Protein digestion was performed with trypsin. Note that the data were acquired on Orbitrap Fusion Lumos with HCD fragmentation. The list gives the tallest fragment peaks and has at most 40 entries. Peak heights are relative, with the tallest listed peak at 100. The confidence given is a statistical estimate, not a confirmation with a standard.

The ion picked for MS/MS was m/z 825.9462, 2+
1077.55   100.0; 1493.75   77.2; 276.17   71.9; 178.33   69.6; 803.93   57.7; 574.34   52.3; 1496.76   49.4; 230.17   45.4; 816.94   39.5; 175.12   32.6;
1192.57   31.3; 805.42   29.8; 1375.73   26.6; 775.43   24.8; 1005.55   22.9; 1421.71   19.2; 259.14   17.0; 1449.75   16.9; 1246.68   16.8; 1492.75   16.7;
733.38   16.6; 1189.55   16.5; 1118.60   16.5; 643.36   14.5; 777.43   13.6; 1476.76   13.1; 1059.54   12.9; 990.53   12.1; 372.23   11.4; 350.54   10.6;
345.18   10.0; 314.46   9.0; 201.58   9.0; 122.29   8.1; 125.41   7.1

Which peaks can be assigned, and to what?
175.12 -> y1; 276.17 -> y2; 733.38 -> y6; 990.53 -> y9; 1077.55 -> y10; 1192.57 -> y11; 775.43 -> y12++; 574.34 -> b3; 805.42 -> b6; 1005.55 -> b8; 1246.68 -> b10; 1375.73 -> b11; 1476.76 -> b12; 259.14 -> y2-NH3; 1059.54 -> y10-H2O; 643.36 -> b4-H2O; 777.43 -> a6; 816.94 -> p-H2O++; 345.18 -> SGSI internal; 230.17 -> intact tag

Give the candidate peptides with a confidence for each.
TK[TMT6plex]DSGSISLQETR
Confidence: near certain, 99%

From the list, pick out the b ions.
b3, b6, b8, b10, b11 and b12.